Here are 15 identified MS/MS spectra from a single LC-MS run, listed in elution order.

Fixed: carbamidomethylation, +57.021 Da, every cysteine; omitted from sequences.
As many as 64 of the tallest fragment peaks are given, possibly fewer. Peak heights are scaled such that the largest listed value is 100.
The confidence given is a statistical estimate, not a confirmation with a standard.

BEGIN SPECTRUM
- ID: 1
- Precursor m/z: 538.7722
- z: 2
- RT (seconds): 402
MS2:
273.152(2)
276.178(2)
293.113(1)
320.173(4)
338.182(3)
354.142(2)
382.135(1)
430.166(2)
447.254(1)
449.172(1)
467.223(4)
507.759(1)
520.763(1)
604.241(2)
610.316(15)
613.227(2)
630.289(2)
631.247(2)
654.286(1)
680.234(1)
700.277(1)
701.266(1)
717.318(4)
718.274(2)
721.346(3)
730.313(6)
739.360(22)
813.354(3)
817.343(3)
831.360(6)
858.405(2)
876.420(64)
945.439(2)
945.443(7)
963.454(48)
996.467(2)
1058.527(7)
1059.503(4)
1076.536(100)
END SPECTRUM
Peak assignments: 447.254 y4, 610.316 y5, 739.360 y6, 876.420 y7, 963.454 y8, 338.182 b3, 467.223 b4, 630.289 b5, 717.318 b6, 831.360 b7, 721.346 y6-H2O, 858.405 y7-H2O, 945.443 y8-H2O, 320.173 b3-H2O, 813.354 b7-H2O, 1076.536 parent, 293.113 EY internal, 354.142 SHE internal
Suggested sequence: ISHEYSNVK [secure]
Molecular formula: C47H73N13O16
Calculated monoisotopic mass: 1075.5298 Da
Precursor mass error: +0.0 ppm
Matched intensity: 86%
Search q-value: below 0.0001
From protein: Target of rapamycin complex 1 subunit TCO89 (TCO89, Q08921)
Observed mass: 1075.530 Da

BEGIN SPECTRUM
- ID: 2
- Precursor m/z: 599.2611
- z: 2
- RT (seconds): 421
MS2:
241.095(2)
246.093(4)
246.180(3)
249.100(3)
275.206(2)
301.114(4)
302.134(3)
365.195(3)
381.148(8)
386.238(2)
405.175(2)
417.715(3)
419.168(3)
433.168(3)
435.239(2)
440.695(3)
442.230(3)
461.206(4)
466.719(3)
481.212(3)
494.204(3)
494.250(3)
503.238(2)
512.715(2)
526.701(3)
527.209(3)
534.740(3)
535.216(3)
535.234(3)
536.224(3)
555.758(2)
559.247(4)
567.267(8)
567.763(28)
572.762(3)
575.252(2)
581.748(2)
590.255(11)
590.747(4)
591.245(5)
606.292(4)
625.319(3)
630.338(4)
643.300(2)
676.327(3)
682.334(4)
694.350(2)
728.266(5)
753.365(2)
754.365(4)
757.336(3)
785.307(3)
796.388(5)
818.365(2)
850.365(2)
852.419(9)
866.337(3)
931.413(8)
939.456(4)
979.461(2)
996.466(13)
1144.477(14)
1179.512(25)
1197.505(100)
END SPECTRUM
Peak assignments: 931.413 y7, 534.740 y8 2+, 728.266 b6, 433.168 b7 2+, 682.334 y5-CH4SO, 249.100 b2-H2O, 590.255 parent-H2O 2+, 590.747 parent-NH3 2+, 591.245 parent-NH3 2+ isotope
Suggested sequence: (+42.01)-SHNAM(+15.99)EHWK [probable]
Molecular formula: C51H72N16O16S
Calculated monoisotopic mass: 1196.5033 Da
Precursor mass error: +3.6 ppm
Matched intensity: 12%
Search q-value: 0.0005
From protein: HSP70 co-chaperone SNL1 (SNL1, P40548)
Observed mass: 1196.508 Da

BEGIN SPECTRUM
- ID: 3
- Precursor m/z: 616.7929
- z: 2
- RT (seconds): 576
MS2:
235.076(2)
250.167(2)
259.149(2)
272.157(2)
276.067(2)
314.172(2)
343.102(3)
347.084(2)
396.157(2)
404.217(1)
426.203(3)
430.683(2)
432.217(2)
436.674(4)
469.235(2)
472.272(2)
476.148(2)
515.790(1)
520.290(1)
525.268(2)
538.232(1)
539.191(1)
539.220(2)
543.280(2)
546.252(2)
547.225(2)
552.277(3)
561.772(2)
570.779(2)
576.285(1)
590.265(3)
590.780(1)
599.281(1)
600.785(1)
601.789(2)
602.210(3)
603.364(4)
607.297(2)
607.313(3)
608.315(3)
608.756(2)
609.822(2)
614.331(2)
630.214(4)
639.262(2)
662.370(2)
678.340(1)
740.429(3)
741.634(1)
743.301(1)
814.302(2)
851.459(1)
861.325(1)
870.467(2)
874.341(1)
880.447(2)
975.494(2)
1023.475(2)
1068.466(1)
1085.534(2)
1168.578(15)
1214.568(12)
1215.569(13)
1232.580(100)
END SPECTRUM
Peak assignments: 603.364 y5, 740.429 y6, 1085.534 y9, 543.280 y9 2+, 235.076 b2, 630.214 b5, 743.301 b6, 436.674 b7 2+, 472.272 y4-H2O, 851.459 y7-H2O, 1068.466 b9-H2O, 1232.580 parent
Suggested sequence: M(+15.99)SEEHLELTK [probable]
Molecular formula: C51H85N13O20S
Calculated monoisotopic mass: 1231.5755 Da
Precursor mass error: -3.4 ppm
Matched intensity: 49%
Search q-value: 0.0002
From protein: IML2-like protein YKR018C (YKR018C, P36114)
Observed mass: 1231.571 Da

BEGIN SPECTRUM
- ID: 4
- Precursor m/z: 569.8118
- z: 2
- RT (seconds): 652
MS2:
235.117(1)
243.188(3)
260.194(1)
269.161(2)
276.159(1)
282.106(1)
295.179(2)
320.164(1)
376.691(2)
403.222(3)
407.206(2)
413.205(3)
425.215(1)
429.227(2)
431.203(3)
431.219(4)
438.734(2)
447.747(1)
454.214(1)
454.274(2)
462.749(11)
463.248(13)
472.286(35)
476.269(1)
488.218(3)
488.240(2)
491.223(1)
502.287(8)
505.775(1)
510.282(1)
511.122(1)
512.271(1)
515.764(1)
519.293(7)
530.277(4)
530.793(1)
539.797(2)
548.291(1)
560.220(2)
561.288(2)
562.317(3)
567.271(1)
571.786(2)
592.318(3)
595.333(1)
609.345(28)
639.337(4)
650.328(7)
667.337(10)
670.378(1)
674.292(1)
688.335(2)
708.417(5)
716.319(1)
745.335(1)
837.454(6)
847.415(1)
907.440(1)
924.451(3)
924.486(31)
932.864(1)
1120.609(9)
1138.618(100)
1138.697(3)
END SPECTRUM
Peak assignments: 472.286 y4, 609.345 y5, 708.417 y6, 837.454 y7, 924.486 y8, 462.749 y8 2+, 519.293 y9 2+, 431.219 b4, 530.277 b5, 667.337 b6, 454.274 y4-H2O, 592.318 y5-NH3, 510.282 y9-H2O 2+, 413.205 b4-H2O, 512.271 b5-H2O, 502.287 a5, 1138.618 parent, 235.117 HP internal, 463.248 y8 2+ isotope
Suggested sequence: TLSEVHPSLR [secure]
Molecular formula: C49H83N15O16
Calculated monoisotopic mass: 1137.6142 Da
Precursor mass error: -4.5 ppm
Matched intensity: 75%
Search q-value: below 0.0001
From protein: Uncharacterized transporter YDR338C (YDR338C, Q05497)
Observed mass: 1137.609 Da

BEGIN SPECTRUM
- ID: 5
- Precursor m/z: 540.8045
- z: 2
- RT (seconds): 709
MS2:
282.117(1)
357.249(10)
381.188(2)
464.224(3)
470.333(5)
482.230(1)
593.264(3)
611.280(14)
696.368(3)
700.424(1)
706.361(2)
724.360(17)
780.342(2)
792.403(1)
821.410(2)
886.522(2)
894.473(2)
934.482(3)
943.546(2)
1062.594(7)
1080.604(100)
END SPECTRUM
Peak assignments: 357.249 y3, 470.333 y4, 700.424 y6, 886.522 y8, 943.546 y9, 282.117 b3, 381.188 b4, 482.230 b5, 611.280 b6, 724.360 b7, 821.410 b8, 464.224 b5-H2O, 593.264 b6-H2O, 696.368 a7, 1080.604 parent
Suggested sequence: HGSVTEIPLK [secure]
Molecular formula: C48H81N13O15
Calculated monoisotopic mass: 1079.5975 Da
Precursor mass error: -2.8 ppm
Matched intensity: 91%
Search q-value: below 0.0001
From protein: Nucleoporin POM152 (POM152, P39685)
Observed mass: 1079.594 Da

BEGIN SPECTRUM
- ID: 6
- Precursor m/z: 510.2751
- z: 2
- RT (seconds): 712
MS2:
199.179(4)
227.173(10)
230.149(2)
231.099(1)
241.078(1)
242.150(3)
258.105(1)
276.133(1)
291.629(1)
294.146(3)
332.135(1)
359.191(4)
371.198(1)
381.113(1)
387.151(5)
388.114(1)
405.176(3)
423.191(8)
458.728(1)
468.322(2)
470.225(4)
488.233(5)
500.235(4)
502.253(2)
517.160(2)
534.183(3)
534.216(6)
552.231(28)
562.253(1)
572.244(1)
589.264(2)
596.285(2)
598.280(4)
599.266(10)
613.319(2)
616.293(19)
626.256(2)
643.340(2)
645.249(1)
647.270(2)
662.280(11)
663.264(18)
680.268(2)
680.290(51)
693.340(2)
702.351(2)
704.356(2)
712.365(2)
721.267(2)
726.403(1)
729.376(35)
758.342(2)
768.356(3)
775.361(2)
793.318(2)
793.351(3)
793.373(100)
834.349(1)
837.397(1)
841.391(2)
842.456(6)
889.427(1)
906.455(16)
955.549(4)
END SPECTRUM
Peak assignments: 294.146 y2, 423.191 y3, 552.231 y4, 680.290 y5, 793.373 y6, 906.455 y7, 227.173 b2, 468.322 b4, 726.403 b6, 230.149 y2-CH4SO, 359.191 y3-CH4SO, 405.176 y3-H2O, 488.233 y4-CH4SO, 534.216 y4-H2O, 616.293 y5-CH4SO, 662.280 y5-H2O, 663.264 y5-NH3, 332.135 y5-NH3 2+, 729.376 y6-CH4SO, 775.361 y6-H2O, 842.456 y7-CH4SO, 889.427 y7-NH3, 199.179 a2, 242.150 IQ internal, 387.151 QEE internal, 500.235 IQEE internal, 534.183 QEEM(+15.99) internal
Suggested sequence: LLIQEEM(+15.99)K [secure]
Molecular formula: C44H78N10O15S
Calculated monoisotopic mass: 1018.5369 Da
Precursor mass error: -1.2 ppm
Matched intensity: 82%
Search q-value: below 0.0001
From protein: Vacuolar cation-transporting ATPase YPK9 (YPK9, Q12697)
Observed mass: 1018.536 Da

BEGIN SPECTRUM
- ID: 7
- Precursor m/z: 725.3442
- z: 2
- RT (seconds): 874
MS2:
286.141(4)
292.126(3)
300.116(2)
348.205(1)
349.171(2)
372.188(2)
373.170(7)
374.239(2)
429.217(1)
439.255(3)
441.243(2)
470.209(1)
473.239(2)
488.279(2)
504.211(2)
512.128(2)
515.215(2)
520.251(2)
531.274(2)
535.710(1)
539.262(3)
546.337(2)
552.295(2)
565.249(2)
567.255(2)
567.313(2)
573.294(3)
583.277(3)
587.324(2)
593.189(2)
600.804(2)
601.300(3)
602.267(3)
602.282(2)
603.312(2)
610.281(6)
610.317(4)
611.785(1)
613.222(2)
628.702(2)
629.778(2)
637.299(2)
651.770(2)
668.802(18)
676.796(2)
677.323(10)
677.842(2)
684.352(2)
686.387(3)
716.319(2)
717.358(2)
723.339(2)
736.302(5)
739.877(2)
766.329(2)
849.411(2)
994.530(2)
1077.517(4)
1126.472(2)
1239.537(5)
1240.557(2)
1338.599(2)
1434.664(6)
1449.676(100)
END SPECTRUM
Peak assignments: 736.302 y7, 1239.537 y11, 668.802 y12 2+, 439.255 b4, 567.313 b5, 1449.676 parent
Suggested sequence: IPIDQFGCGDTAR [probable]
Molecular formula: C61H96N18O21S
Calculated monoisotopic mass: 1448.6718 Da
Precursor mass error: +1.4 ppm
Matched intensity: 49%
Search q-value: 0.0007
From protein: UDP-N-acetylglucosamine transferase subunit ALG13 (ALG13, P53178)
Observed mass: 1448.674 Da

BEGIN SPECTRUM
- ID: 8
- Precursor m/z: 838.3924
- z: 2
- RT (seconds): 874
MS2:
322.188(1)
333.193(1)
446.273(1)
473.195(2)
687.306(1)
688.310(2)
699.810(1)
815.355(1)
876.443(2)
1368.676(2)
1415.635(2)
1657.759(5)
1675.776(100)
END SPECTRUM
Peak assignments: 333.193 y3, 446.273 y4, 322.188 b3, 687.306 b6, 815.355 b7, 1675.776 parent
Suggested sequence: HAISYDQWNDIASR [probable]
Molecular formula: C73H106N22O24
Calculated monoisotopic mass: 1674.7750 Da
Precursor mass error: -2.9 ppm
Matched intensity: 88%
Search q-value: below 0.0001
From protein: Triacylglycerol lipase 5 (TGL5, Q12043)
Observed mass: 1674.770 Da

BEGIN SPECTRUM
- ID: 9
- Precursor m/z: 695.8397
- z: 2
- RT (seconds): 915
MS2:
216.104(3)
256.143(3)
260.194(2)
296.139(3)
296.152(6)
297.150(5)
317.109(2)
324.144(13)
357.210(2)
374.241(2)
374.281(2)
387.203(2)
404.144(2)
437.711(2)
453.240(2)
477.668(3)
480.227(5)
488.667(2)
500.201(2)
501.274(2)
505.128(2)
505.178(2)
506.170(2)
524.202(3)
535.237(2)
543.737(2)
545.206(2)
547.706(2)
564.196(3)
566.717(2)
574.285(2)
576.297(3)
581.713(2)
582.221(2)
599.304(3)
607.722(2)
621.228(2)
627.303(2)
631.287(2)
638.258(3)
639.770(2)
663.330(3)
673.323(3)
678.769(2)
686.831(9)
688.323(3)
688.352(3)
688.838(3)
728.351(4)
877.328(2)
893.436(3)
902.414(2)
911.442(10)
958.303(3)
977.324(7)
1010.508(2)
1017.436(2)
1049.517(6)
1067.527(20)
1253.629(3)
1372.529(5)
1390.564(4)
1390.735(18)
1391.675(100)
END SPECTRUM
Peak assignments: 260.194 y2, 374.241 y3, 576.297 y5, 663.330 y6, 911.442 y8, 1010.508 y9, 1067.527 y10, 1253.629 y11, 324.144 b2, 480.227 b4, 627.303 b5, 728.351 b6, 902.414 b8, 1017.436 b9, 357.210 y3-NH3, 893.436 y8-H2O, 1049.517 y10-H2O, 296.152 a2, 599.304 a5, 686.831 parent-H2O 2+, 317.109 SDN internal
Suggested sequence: HWGVFTSSDNLK [secure]
Molecular formula: C63H91N17O19
Calculated monoisotopic mass: 1389.6677 Da
Precursor mass error: -2.1 ppm
Matched intensity: 32%
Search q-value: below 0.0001
From protein: Glucan 1,3-beta-glucosidase (BGL2, P15703)
Observed mass: 1389.665 Da

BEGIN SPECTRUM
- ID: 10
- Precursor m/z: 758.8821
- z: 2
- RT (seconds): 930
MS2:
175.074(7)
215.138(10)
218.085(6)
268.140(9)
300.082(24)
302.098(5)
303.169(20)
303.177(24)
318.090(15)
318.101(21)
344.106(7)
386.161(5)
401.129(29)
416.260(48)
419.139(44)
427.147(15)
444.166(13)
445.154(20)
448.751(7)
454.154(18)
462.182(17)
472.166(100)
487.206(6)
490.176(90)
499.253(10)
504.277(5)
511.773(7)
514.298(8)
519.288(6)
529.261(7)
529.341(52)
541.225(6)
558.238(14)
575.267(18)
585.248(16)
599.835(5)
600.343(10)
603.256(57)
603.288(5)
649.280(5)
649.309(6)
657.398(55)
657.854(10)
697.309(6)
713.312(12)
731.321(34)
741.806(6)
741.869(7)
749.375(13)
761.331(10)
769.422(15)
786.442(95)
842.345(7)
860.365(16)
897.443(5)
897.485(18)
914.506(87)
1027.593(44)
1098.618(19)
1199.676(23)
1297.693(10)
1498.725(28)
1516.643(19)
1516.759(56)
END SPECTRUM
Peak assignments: 303.177 y2, 416.260 y3, 529.341 y4, 657.398 y5, 786.442 y6, 914.506 y7, 1027.593 y8, 514.298 y8 2+, 1098.618 y9, 1199.676 y10, 600.343 y10 2+, 657.854 y11 2+, 318.090 b3, 419.139 b4, 490.176 b5, 603.256 b6, 731.321 b7, 860.365 b8, 769.422 y6-NH3, 897.485 y7-NH3, 448.751 y7-H2O 2+, 1297.693 y11-NH3, 300.082 b3-H2O, 401.129 b4-H2O, 472.166 b5-H2O, 585.248 b6-H2O, 713.312 b7-H2O, 842.345 b8-H2O, 175.074 a2, 462.182 a5, 575.267 a6, 1516.759 parent, 499.253 LQEQ internal
Suggested sequence: DSDTALQEQILQR [secure]
Molecular formula: C62H105N19O25
Calculated monoisotopic mass: 1515.7529 Da
Precursor mass error: -2.1 ppm
Matched intensity: 77%
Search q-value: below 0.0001
From protein: Nucleus-vacuole junction protein 2 (NVJ2, Q06833)
Observed mass: 1515.750 Da

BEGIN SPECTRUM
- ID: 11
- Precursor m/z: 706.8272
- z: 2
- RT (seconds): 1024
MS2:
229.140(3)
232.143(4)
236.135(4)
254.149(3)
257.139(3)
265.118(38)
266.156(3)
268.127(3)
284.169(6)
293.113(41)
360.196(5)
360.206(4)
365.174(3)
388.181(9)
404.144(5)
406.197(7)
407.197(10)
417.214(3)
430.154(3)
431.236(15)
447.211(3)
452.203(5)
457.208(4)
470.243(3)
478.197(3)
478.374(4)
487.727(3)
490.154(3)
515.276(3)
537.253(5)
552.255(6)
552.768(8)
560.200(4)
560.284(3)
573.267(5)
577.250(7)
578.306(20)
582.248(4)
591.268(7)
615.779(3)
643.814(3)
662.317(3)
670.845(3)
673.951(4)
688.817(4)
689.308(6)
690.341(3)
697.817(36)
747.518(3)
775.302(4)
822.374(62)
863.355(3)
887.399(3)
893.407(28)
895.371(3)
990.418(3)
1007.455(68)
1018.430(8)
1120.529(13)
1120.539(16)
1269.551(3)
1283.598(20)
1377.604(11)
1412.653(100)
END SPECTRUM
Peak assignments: 284.169 y2, 431.236 y3, 578.306 y4, 822.374 y6, 893.407 y7, 447.211 y7 2+, 1007.455 y8, 1120.539 y9, 1283.598 y10, 293.113 b2, 406.197 b3, 591.268 b5, 990.418 y8-NH3, 552.255 y9-NH3 2+, 388.181 b3-H2O, 573.267 b5-H2O, 265.118 a2, 697.817 parent-H2O 2+, 430.154 NADE internal
Suggested sequence: EYINADEFFHK [secure]
Molecular formula: C66H89N15O20
Calculated monoisotopic mass: 1411.6408 Da
Precursor mass error: -0.7 ppm
Matched intensity: 58%
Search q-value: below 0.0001
From protein: Phosphatidylinositol 4-kinase LSB6 (LSB6, P42951)
Observed mass: 1411.640 Da

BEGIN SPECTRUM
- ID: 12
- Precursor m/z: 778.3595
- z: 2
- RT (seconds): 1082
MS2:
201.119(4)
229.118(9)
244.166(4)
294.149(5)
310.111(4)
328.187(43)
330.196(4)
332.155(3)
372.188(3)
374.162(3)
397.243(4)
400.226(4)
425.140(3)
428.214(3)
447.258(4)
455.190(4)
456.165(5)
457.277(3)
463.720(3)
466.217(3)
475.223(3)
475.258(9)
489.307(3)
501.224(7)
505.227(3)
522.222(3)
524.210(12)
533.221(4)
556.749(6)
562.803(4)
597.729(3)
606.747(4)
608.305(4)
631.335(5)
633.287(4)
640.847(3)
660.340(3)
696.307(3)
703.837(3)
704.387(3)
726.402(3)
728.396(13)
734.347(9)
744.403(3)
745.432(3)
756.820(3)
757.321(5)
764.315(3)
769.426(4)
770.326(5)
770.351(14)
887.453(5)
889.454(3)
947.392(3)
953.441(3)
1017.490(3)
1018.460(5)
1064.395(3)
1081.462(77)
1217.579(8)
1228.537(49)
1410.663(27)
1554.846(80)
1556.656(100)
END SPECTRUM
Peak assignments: 294.149 y2, 1081.462 y9, 1228.537 y10, 229.118 b2, 328.187 b3, 475.258 b4, 447.258 a4
Suggested sequence: DLVFPEDNNFAM(+15.99)K [probable]
Molecular formula: C69H102N16O23S
Calculated monoisotopic mass: 1554.7024 Da
Precursor mass error: +1.3 ppm
Matched intensity: 31%
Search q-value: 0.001
From protein: Regulator of V-ATPase in vacuolar membrane protein 2 (RAV2, Q03956)
Observed mass: 1554.704 Da

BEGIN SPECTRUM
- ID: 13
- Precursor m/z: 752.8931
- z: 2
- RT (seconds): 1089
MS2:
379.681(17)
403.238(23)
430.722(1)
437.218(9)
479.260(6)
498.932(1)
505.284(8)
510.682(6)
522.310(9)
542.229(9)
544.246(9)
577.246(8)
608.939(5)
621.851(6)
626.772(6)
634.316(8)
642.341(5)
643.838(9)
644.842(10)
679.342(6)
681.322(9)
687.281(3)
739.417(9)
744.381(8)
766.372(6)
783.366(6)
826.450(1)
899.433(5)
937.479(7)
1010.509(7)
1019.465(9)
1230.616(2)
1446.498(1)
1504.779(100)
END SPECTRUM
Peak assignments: 739.417 y6, 826.450 y7, 643.838 y11 2+, 479.260 b4, 679.342 b6, 766.372 b7, 1230.616 b11, 937.479 y8-H2O, 744.381 parent-NH3 2+, 1504.779 parent
Suggested sequence: FALFAESHDVLQK [probable]
Molecular formula: C70H105N17O20
Calculated monoisotopic mass: 1503.7722 Da
Precursor mass error: -0.4 ppm
Matched intensity: 46%
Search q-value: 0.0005
From protein: Nucleoporin NUP188 (NUP188, P52593)
Observed mass: 1503.772 Da

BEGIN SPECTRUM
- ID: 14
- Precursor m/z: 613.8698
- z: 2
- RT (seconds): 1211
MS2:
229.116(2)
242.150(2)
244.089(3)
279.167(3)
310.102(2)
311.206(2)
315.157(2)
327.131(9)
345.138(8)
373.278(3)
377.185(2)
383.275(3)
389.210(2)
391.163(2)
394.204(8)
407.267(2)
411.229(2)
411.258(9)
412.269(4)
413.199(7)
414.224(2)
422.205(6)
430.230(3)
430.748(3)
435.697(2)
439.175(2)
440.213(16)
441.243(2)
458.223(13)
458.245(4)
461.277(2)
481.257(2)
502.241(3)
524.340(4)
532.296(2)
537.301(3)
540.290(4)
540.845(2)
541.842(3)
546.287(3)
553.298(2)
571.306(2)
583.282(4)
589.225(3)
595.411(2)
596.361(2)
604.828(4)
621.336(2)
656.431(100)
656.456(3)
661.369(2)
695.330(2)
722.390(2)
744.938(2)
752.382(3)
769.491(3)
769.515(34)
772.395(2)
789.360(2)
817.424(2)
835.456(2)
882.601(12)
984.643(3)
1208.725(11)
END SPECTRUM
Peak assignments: 656.431 y6, 769.515 y7, 882.601 y8, 244.089 b2, 345.138 b3, 458.223 b4, 571.306 b5, 327.131 b3-H2O, 440.213 b4-H2O, 553.298 b5-H2O, 752.382 b7-NH3, 430.230 a4, 411.258 PTIV internal
Suggested sequence: ENTLIPTIVVK [probable]
Molecular formula: C56H99N13O17
Calculated monoisotopic mass: 1225.7282 Da
Precursor mass error: -2.6 ppm
Matched intensity: 58%
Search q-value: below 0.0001
From protein: GTPase-activating protein BEM2/IPL2 (BEM2, P39960)
Observed mass: 1225.725 Da

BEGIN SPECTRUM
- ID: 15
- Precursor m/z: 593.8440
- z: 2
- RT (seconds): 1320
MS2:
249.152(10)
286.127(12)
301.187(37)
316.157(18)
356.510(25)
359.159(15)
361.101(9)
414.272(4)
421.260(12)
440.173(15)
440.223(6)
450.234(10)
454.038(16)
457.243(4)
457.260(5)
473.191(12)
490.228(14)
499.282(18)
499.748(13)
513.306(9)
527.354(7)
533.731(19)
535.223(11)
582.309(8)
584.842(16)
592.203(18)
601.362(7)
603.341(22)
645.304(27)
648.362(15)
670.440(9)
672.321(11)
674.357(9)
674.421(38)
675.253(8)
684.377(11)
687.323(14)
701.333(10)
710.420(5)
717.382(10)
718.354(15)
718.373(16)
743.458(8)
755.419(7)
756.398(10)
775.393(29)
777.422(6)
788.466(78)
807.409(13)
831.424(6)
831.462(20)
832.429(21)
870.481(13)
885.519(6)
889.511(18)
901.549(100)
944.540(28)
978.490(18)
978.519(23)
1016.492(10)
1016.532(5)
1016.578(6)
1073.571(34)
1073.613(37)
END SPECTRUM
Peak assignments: 301.187 y3, 414.272 y4, 527.354 y5, 674.421 y6, 788.466 y7, 901.549 y8, 1016.578 y9, 756.398 b7-NH3, 584.842 parent-H2O 2+, 490.228 DLNF internal
Suggested sequence: IGDLNFLIGPK [secure]
Molecular formula: C56H91N13O15
Calculated monoisotopic mass: 1185.6758 Da
Precursor mass error: -1.9 ppm
Matched intensity: 29%
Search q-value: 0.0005
From protein: General transcription and DNA repair factor IIH helicase/translocase subunit XPB/SSL2 (SSL2, Q00578)
Observed mass: 1185.673 Da

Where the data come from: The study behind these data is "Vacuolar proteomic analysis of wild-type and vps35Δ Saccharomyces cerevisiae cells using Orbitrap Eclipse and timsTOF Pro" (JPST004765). Taxon: Saccharomyces cerevisiae. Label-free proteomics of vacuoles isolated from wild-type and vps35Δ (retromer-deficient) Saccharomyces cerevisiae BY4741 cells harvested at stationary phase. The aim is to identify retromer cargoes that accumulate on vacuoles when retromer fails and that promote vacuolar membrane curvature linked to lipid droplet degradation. Sample conditions: strain: BY4741; material: isolated vacuoles; genotype: wild type; time: stationary phase. Digest: trypsin.